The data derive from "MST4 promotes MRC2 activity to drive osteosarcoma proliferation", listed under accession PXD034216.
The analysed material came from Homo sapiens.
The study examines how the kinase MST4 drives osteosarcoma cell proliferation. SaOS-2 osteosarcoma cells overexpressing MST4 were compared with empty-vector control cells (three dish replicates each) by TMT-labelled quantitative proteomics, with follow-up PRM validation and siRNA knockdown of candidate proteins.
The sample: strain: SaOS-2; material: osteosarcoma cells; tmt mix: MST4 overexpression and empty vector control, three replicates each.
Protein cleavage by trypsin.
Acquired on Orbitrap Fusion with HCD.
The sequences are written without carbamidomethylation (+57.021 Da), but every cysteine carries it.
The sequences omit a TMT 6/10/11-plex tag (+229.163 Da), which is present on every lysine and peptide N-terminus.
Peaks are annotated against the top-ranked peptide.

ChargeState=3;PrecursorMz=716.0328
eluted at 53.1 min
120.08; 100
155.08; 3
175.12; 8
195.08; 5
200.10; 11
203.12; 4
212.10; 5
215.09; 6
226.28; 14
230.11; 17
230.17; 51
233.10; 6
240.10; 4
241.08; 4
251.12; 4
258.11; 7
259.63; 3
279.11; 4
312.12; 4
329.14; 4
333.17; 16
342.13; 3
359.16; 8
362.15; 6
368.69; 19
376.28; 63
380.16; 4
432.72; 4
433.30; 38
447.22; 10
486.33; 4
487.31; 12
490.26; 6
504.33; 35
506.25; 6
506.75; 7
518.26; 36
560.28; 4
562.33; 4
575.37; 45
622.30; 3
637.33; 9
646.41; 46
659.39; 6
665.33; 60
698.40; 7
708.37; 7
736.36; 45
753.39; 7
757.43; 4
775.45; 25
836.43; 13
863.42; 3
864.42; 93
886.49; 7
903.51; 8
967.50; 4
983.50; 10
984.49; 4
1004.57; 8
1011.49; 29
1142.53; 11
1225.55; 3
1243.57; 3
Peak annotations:
y1	376.28
y2	504.33
y3	575.37
y4	646.41
y5	775.45
y6	903.51
b2	447.22
b3	518.26
b4	665.33
b5	736.36
b6	864.42
b7	1011.49
b8	1142.53
y2-H2O	486.33
y5-H2O	757.43
y6-NH3	886.49
a3	490.26
a4	637.33
a5	708.37
a6	836.43
a7	983.50
internal AQ	200.10
internal TQ-H2O	212.10
internal MT-H2O	215.09
internal TQ	230.11
internal MT	233.10
internal QE-H2O	240.10
internal FM-CO	251.12
internal QE	258.11
internal FM	279.11
internal QEA	329.14
internal TQE	359.16
internal FMT-H2O	362.15
internal FMT	380.16
imm(F)	120.08
cleaved tag	230.17
Best hit: GCAFAQFMTQEAAQK, 99%
Mods: only the fixed ones
Chemical formula: C88[13C]8H150N22[15N]2O27S2
Monoisotopic mass: 2145.0753 Da
Matched intensity: 80%
Cleavages seen: 13 of 14
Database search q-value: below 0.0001
Taxon: Homo sapiens
Order not shown by the fragments: G1-C2